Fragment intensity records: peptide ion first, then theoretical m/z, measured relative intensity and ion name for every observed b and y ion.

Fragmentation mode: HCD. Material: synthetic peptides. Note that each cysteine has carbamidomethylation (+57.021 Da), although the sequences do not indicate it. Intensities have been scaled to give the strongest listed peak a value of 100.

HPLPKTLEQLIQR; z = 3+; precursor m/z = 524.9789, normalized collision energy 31
[175.119,15] (y1)
[208.634,1] (y3(2+))
[235.119,20] (b2)
[265.176,1] (y4(2+))
[287.179,2] (b5(2+))
[303.178,12] (y2)
[337.703,2] (b6(2+))
[348.203,9] (b3)
[393.727,1] (y6(2+))
[394.245,4] (b7(2+))
[416.262,33] (y3)
[445.256,7] (b4)
[450.269,2] (y7(2+))
[458.766,3] (b8(2+))
[500.793,1] (y8(2+))
[522.795,3] (b9(2+))
[529.346,31] (y4)
[564.840,4] (y9(2+))
[573.351,4] (b5)
[579.338,4] (b10(2+))
[613.367,100] (y10(2+))
[635.880,2] (b11(2+))
[657.404,34] (y5)
[669.909,18] (y11(2+))
[718.435,70] (y12(2+))
[786.447,28] (y6)
[899.531,10] (y7)
[1000.579,11] (y8)
[1044.584,1] (b9)
[1225.726,9] (y10)

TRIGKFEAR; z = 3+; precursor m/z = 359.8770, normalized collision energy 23
[175.119,100] (y1)
[186.124,9] (b3(2+))
[246.156,32] (y2)
[258.156,10] (b2)
[261.637,42] (y4(2+))
[278.682,11] (b5(2+))
[325.685,7] (y5(2+))
[352.216,31] (b6(2+))
[354.195,58] (y6(2+))
[371.240,6] (b3)
[375.199,75] (y3)
[410.737,7] (y7(2+))
[416.737,7] (b7(2+))
[428.262,31] (b4)
[488.788,12] (y8(2+))
[522.267,60] (y4)
[556.357,52] (b5)

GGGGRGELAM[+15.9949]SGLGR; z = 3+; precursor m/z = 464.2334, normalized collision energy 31
[115.050,6] (b2)
[175.119,12] (y1)
[232.140,17] (y2)
[286.133,2] (b7(2+))
[318.660,5] (y6(2+))
[342.675,2] (b8(2+))
[345.224,14] (y3)
[378.193,11] (b9(2+))
[402.246,40] (y4)
[442.216,2] (b6)
[489.278,100] (y5)
[571.258,43] (b7)
[581.803,1] (y11(2+))
[610.314,2] (y12(2+))
[636.313,31] (y6)
[638.825,11] (y13(2+))
[667.336,1] (y14(2+))
[684.342,41] (b8)
[707.350,8] (y7)
[755.379,55] (b9)
[902.415,2] (b10)

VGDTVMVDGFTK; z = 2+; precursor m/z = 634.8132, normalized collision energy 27
[147.113,7] (y1)
[157.097,16] (b2)
[248.160,4] (y2)
[272.124,17] (b3)
[373.172,25] (b4)
[452.250,15] (y4)
[472.240,6] (b5)
[567.277,18] (y5)
[666.346,33] (y6)
[797.386,100] (y7)
[896.455,33] (y8)
[997.502,21] (y9)
[1112.529,20] (y10)
[1169.551,36] (y11)

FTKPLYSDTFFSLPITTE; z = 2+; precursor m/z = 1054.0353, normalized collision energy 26
[148.060,3] (y1)
[249.108,8] (y2)
[350.156,17] (y3)
[377.218,5] (b3)
[463.240,1] (y4)
[474.271,1] (b4)
[560.293,100] (y5)
[587.355,3] (b5)
[600.800,1] (b10(2+))
[673.377,8] (y6)
[717.851,1] (b12(2+))
[750.419,5] (b6)
[760.409,3] (y7)
[774.393,1] (b13(2+))
[822.919,2] (b14(2+))
[837.451,2] (b7)
[879.461,1] (b15(2+))
[907.477,2] (y8)
[929.977,3] (y16(2+))
[929.985,3] (b16(2+))
[952.477,3] (b8)
[980.501,1] (y17(2+))
[980.509,1] (b17(2+))
[1053.525,3] (b9)
[1054.546,8] (y9)
[1155.593,1] (y10)
[1200.594,4] (b10)
[1347.662,6] (b11)
[1434.694,5] (b12)
[1547.778,30] (b13)
[1644.831,1] (b14)
[1757.915,6] (b15)
[1858.963,1] (b16)

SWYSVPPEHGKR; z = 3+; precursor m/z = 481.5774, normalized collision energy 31
[175.119,15] (y1)
[249.151,2] (y4(2+))
[274.119,24] (b2)
[360.235,1] (y3)
[362.198,13] (y6(2+))
[410.725,100] (y7(2+))
[460.259,3] (y8(2+))
[497.294,4] (y4)
[585.307,5] (y10(2+))
[626.337,3] (y5)
[723.390,23] (y6)
[820.442,38] (y7)
[919.511,1] (y8)
[1006.543,1] (y9)

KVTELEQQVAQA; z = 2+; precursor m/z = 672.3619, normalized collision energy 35
[218.114,48] (y2)
[228.171,9] (b2)
[289.151,20] (y3)
[329.218,11] (b3)
[350.697,11] (b6(2+))
[388.219,5] (y4)
[414.727,21] (b7(2+))
[458.261,24] (b4)
[478.756,23] (b8(2+))
[528.290,10] (b9(2+))
[571.345,51] (b5)
[700.388,53] (b6)
[828.446,54] (b7)
[956.505,100] (b8)
[1055.573,22] (b9)
[1126.610,21] (b10)

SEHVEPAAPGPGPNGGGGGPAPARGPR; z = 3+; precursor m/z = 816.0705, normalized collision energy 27
[175.119,1] (y1)
[217.082,1] (b2)
[354.141,25] (b3)
[453.209,21] (b4)
[468.262,1] (y10(2+))
[582.252,37] (b5)
[659.342,1] (y15(2+))
[679.305,1] (b6)
[736.379,1] (y17(2+))
[750.342,2] (b7)
[764.890,1] (y18(2+))
[813.416,31] (y19(2+))
[821.379,7] (b8)
[848.935,5] (y20(2+))
[884.453,3] (y21(2+))
[932.980,100] (y22(2+))
[975.453,1] (b10)
[997.501,48] (y23(2+))
[1047.035,23] (y24(2+))
[1115.565,1] (y25(2+))

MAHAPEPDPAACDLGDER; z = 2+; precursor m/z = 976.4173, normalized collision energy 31
[175.119,3] (y1)
[304.162,38] (y2)
[340.144,100] (b3)
[411.181,69] (b4)
[476.210,2] (y4)
[552.243,2] (y10(2+))
[589.294,23] (y5)
[637.276,8] (b6)
[658.283,6] (y12(2+))
[771.330,6] (y14(2+))
[806.849,3] (y15(2+))
[849.356,12] (b8)
[864.352,3] (y7)
[875.378,12] (y16(2+))
[1103.479,79] (y10)
[1315.558,20] (y12)
[1541.654,41] (y14)

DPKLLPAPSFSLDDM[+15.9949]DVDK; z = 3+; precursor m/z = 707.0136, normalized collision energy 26
[147.113,6] (y1)
[213.087,2] (b2)
[262.140,19] (y2)
[332.705,5] (b6(2+))
[341.182,7] (b3)
[361.208,5] (y3)
[368.224,7] (b7(2+))
[416.750,7] (b8(2+))
[454.266,11] (b4)
[460.266,10] (b9(2+))
[476.235,8] (y4)
[483.708,11] (y8(2+))
[527.224,9] (y9(2+))
[533.800,5] (b10(2+))
[567.350,54] (b5)
[577.316,14] (b11(2+))
[600.758,12] (y10(2+))
[623.271,9] (y5)
[633.858,2] (b12(2+))
[692.800,79] (y12(2+))
[728.319,2] (y13(2+))
[735.440,100] (b7)
[738.297,23] (y6)
[776.845,10] (y14(2+))
[833.387,2] (y15(2+))
[853.324,92] (y7)
[919.525,22] (b9)
[929.451,7] (b17(2+))
[966.408,45] (y8)
[986.964,2] (b18(2+))
[1053.440,62] (y9)
[1066.593,9] (b10)
[1153.625,7] (b11)
[1200.509,19] (y10)
[1287.541,12] (y11)
[1384.594,4] (y12)

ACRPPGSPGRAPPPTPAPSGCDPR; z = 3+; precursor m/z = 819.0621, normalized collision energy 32
[175.119,4] (y1)
[232.075,1] (b2)
[272.172,83] (y2)
[388.176,7] (b3)
[518.759,3] (b10(2+))
[554.277,1] (b11(2+))
[604.251,1] (y5)
[674.819,1] (y13(2+))
[726.335,1] (b7)
[750.380,1] (b15(2+))
[788.336,1] (y7)
[834.425,1] (b17(2+))
[926.468,1] (b19(2+))
[956.425,1] (y9)
[1034.505,5] (y21(2+))
[1034.994,6] (b21(2+))
[1036.510,1] (b10)
[1092.507,100] (b22(2+))
[1107.548,1] (b11)
[1154.526,1] (y11)
[1348.631,1] (y13)
[1419.669,1] (y14)